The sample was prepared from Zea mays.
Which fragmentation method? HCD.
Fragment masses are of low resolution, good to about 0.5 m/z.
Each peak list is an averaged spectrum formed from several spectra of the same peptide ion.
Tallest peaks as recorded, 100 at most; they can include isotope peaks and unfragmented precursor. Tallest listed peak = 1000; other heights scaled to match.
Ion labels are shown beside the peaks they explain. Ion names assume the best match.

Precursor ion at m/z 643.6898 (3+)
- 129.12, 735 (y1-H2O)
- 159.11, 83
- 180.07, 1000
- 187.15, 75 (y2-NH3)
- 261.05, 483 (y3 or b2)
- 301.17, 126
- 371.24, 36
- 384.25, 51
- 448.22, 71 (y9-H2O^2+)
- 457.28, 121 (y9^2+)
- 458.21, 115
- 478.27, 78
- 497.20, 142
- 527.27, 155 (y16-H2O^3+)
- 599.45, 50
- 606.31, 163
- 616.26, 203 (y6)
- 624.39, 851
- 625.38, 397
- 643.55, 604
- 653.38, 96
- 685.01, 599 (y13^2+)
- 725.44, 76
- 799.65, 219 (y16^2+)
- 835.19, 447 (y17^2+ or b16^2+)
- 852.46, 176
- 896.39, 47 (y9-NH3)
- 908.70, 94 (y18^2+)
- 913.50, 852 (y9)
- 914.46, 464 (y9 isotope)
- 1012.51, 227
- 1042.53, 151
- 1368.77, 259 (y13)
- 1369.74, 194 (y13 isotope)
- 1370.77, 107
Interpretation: IM[+15.9949]ASAAPMVKPVTLELGGK
Est. probability: 90%
Chemical formula: C85H149N21O25S2; Protein match: Aminoaldehyde dehydrogenase 1a (AMADH1A, C0P9J6); Position in protein: 248-266; Organism: Zea mays; Stretches of unproven order: M2-A3, S4-A6, P7-K10, P11-T13, L14-K19